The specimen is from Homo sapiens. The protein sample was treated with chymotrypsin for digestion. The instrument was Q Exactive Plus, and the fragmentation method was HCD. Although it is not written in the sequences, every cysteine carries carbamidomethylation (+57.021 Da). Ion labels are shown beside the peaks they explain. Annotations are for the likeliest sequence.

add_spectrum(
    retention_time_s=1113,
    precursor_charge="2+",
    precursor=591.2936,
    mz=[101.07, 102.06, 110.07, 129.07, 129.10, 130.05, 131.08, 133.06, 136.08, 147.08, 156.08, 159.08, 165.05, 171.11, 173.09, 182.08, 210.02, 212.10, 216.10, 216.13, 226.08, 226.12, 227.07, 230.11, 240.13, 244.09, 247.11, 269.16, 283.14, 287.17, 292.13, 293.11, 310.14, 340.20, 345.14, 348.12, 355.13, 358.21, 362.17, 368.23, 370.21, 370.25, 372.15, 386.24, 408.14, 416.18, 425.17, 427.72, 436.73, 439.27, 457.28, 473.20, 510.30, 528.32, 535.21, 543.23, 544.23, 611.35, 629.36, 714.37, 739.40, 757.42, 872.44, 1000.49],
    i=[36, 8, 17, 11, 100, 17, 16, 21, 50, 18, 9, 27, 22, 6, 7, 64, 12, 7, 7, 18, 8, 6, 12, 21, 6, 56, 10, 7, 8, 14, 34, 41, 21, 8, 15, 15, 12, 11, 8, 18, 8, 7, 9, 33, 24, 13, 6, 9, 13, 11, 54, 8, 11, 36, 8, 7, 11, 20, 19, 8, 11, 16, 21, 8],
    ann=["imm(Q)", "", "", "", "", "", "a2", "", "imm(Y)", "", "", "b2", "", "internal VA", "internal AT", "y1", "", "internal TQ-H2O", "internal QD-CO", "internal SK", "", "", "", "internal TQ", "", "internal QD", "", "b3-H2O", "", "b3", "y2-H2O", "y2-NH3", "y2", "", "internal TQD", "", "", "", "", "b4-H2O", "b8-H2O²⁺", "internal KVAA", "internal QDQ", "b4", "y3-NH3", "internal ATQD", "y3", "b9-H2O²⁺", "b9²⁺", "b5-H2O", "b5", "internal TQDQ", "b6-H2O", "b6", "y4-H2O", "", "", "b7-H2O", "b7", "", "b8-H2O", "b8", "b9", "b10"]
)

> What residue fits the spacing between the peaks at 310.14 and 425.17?
The gap equals 115.03 and corresponds to aspartate (D), which has a residue mass of 115.03.

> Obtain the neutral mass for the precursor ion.
A neutral mass of 1180.573 Da follows from (m/z − 1.00728) × 2.

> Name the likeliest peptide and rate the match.
ASKVAATQDQY
Est. probability: 0.99

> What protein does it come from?
Sodium/calcium exchanger 1 (SLC8A1, P32418), residues 852 to 862.

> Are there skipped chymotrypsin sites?
No.

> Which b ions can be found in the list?
b2, b3, b4, b5, b6, b7, b8, b9 and b10.